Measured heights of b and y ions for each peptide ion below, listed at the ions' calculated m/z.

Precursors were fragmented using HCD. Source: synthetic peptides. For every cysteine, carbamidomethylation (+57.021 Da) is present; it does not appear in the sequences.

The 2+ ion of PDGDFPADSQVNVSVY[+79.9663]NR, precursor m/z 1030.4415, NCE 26
mz=175.119 | height=9 | label=y1+
mz=270.108 | height=6 | label=b3+
mz=289.162 | height=9 | label=y2+
mz=385.135 | height=37 | label=b4+
mz=532.204 | height=98 | label=b5+
mz=700.294 | height=7 | label=b7+
mz=718.292 | height=88 | label=y5+
mz=815.321 | height=41 | label=b8+
mz=817.360 | height=23 | label=y6+
mz=838.377 | height=48 | label=y14++
mz=902.353 | height=9 | label=b9+
mz=924.402 | height=8 | label=y16++
mz=931.403 | height=54 | label=y7+
mz=1129.480 | height=20 | label=b11+
mz=1245.562 | height=48 | label=y10+
mz=1342.591 | height=29 | label=b13+
mz=1360.589 | height=10 | label=y11+
mz=1528.679 | height=100 | label=y13+

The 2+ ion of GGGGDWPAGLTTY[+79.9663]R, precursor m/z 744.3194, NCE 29
mz=175.119 | height=3 | label=y1+
mz=229.093 | height=1 | label=b4+
mz=344.120 | height=8 | label=b5+
mz=418.149 | height=1 | label=y2+
mz=479.723 | height=12 | label=y8++
mz=519.196 | height=3 | label=y3+
mz=530.199 | height=19 | label=b6+
mz=572.763 | height=11 | label=y9++
mz=620.244 | height=11 | label=y4+
mz=698.289 | height=2 | label=b8+
mz=733.328 | height=4 | label=y5+
mz=790.349 | height=20 | label=y6+
mz=861.387 | height=11 | label=y7+
mz=958.439 | height=100 | label=y8+
mz=1144.519 | height=4 | label=y9+

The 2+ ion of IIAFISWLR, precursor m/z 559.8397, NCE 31
mz=175.119 | height=3 | label=y1+
mz=227.175 | height=24 | label=b2+
mz=298.213 | height=9 | label=b3+
mz=445.281 | height=3 | label=b4+
mz=474.282 | height=3 | label=y3+
mz=561.314 | height=15 | label=y4+
mz=674.398 | height=17 | label=y5+
mz=821.467 | height=24 | label=y6+
mz=892.504 | height=100 | label=y7+
mz=1005.588 | height=8 | label=y8+

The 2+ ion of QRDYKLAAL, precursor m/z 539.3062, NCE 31
mz=132.102 | height=29 | label=y1+
mz=203.139 | height=47 | label=y2+
mz=274.176 | height=11 | label=y3+
mz=285.167 | height=7 | label=b2+
mz=346.180 | height=11 | label=b5++
mz=400.194 | height=30 | label=b3+
mz=402.722 | height=48 | label=b6++
mz=438.240 | height=100 | label=b7++
mz=473.759 | height=45 | label=b8++
mz=475.277 | height=4 | label=y8++
mz=515.355 | height=3 | label=y5+
mz=563.257 | height=30 | label=b4+
mz=678.419 | height=2 | label=y6+
mz=691.352 | height=91 | label=b5+
mz=804.436 | height=47 | label=b6+
mz=875.473 | height=41 | label=b7+
mz=946.510 | height=6 | label=b8+

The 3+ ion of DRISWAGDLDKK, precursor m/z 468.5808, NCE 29
mz=138.108 | height=3 | label=y2++
mz=147.113 | height=38 | label=y1+
mz=252.163 | height=9 | label=y4++
mz=272.135 | height=5 | label=b2+
mz=275.208 | height=33 | label=y2+
mz=309.676 | height=7 | label=y5++
mz=329.669 | height=14 | label=b5++
mz=338.187 | height=22 | label=y6++
mz=365.188 | height=7 | label=b6++
mz=373.706 | height=21 | label=y7++
mz=385.219 | height=12 | label=b3+
mz=390.235 | height=14 | label=y3+
mz=393.698 | height=3 | label=b7++
mz=451.212 | height=9 | label=b8++
mz=466.745 | height=3 | label=y8++
mz=472.251 | height=45 | label=b4+
mz=503.319 | height=17 | label=y4+
mz=618.346 | height=21 | label=y5+
mz=658.331 | height=62 | label=b5+
mz=675.367 | height=100 | label=y6+
mz=729.368 | height=17 | label=b6+
mz=746.404 | height=31 | label=y7+
mz=786.389 | height=9 | label=b7+
mz=901.416 | height=9 | label=b8+
mz=1129.527 | height=3 | label=b10+

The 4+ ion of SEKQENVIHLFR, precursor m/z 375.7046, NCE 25
mz=175.119 | height=8 | label=y1+
mz=217.082 | height=19 | label=b2+
mz=218.139 | height=2 | label=y3++
mz=237.121 | height=1 | label=b4++
mz=262.166 | height=1 | label=y6+++
mz=286.669 | height=67 | label=y4++
mz=301.643 | height=2 | label=b5++
mz=322.187 | height=30 | label=y2+
mz=343.211 | height=50 | label=y5++
mz=345.177 | height=4 | label=b3+
mz=392.745 | height=28 | label=y6++
mz=428.579 | height=86 | label=y10+++
mz=435.271 | height=61 | label=y3+
mz=449.767 | height=22 | label=y7++
mz=471.593 | height=23 | label=y11+++
mz=473.235 | height=15 | label=b4+
mz=514.288 | height=18 | label=y8++
mz=572.330 | height=100 | label=y4+
mz=578.317 | height=11 | label=y9++
mz=602.278 | height=6 | label=b5+
mz=685.414 | height=28 | label=y5+
mz=716.321 | height=4 | label=b6+
mz=784.483 | height=2 | label=y6+
mz=815.389 | height=2 | label=b7+
mz=898.526 | height=2 | label=y7+

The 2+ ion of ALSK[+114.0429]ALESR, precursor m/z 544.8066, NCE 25
mz=175.119 | height=7 | label=y1+
mz=185.128 | height=25 | label=b2+
mz=262.151 | height=27 | label=y2+
mz=272.160 | height=6 | label=b3+
mz=391.194 | height=23 | label=y3+
mz=409.230 | height=11 | label=y6++
mz=452.746 | height=100 | label=y7++
mz=504.278 | height=24 | label=y4+
mz=509.288 | height=16 | label=y8++
mz=514.298 | height=13 | label=b4+
mz=575.315 | height=56 | label=y5+
mz=585.336 | height=11 | label=b5+
mz=698.420 | height=11 | label=b6+
mz=817.453 | height=13 | label=y6+
mz=827.462 | height=13 | label=b7+
mz=904.485 | height=65 | label=y7+

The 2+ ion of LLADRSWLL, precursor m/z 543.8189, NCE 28
mz=132.102 | height=12 | label=y1+
mz=227.175 | height=23 | label=b2+
mz=245.186 | height=10 | label=y2+
mz=298.213 | height=2 | label=b3+
mz=421.730 | height=6 | label=b7++
mz=478.272 | height=4 | label=b8++
mz=569.341 | height=2 | label=b5+
mz=656.373 | height=3 | label=b6+
mz=674.398 | height=3 | label=y5+
mz=789.425 | height=9 | label=y6+
mz=842.452 | height=48 | label=b7+
mz=860.462 | height=100 | label=y7+
mz=955.536 | height=24 | label=b8+
mz=973.547 | height=17 | label=y8+